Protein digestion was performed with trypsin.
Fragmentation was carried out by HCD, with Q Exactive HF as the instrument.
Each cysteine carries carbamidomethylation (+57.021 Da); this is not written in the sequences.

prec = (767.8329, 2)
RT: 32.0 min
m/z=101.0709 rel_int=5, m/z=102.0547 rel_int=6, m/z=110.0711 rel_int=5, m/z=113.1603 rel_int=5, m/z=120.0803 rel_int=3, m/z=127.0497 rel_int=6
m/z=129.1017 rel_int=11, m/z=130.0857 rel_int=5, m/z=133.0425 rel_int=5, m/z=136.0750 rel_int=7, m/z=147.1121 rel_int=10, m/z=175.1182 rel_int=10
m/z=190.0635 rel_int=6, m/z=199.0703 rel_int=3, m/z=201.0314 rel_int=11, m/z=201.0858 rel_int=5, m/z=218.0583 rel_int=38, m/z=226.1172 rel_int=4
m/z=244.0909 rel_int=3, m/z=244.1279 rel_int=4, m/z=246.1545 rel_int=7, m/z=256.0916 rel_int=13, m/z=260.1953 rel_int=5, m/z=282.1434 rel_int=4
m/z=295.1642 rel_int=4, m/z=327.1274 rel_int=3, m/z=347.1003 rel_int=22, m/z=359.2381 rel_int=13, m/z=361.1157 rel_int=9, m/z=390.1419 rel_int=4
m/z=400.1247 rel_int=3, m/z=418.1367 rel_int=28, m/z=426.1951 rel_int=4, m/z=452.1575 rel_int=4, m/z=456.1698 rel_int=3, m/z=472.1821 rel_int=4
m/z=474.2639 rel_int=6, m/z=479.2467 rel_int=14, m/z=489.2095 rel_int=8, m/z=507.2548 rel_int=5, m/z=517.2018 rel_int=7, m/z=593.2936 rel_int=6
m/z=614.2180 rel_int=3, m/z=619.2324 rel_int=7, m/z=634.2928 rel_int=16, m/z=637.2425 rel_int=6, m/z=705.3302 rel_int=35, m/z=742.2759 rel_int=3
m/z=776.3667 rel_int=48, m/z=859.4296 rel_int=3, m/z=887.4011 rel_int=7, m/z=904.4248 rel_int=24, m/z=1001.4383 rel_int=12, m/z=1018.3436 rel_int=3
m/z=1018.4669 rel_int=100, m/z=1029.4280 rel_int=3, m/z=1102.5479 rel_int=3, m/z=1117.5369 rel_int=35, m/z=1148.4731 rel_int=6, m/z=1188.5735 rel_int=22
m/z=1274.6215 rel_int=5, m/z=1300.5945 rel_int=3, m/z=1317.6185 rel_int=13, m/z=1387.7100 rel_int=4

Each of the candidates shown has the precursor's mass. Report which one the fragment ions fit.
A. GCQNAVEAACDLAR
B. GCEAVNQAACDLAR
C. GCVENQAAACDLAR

Answer: B (GCEAVNQAACDLAR). Matching the b and y ions to the spectrum gives 9 for A, 16 for B and 9 for C.

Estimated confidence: good, 90%
Assigned peaks: y1 (175.1182) | y2 (246.1545) | y3 (359.2381) | y4 (474.2639) | y5 (634.2928) | y6 (705.3302) | y7 (776.3667) | y8 (904.4248) | y9 (1018.4669) | y10 (1117.5369) | y11 (1188.5735) | y12 (1317.6185) | b2 (218.0583) | b3 (347.1003) | b4 (418.1367) | b5 (517.2018) | y8-NH3 (887.4011) | y9-NH3 (1001.4383) | y12-NH3 (1300.5945) | b4-H2O (400.1247) | b6-NH3 (614.2180) | b7-NH3 (742.2759) | a2 (190.0635) | a4 (390.1419) | a5 (489.2095) | internal-EA (201.0858) | internal-CEA (361.1157) | imm. Q (101.0709) | imm. E (102.0547) | imm. C(cam) (133.0425)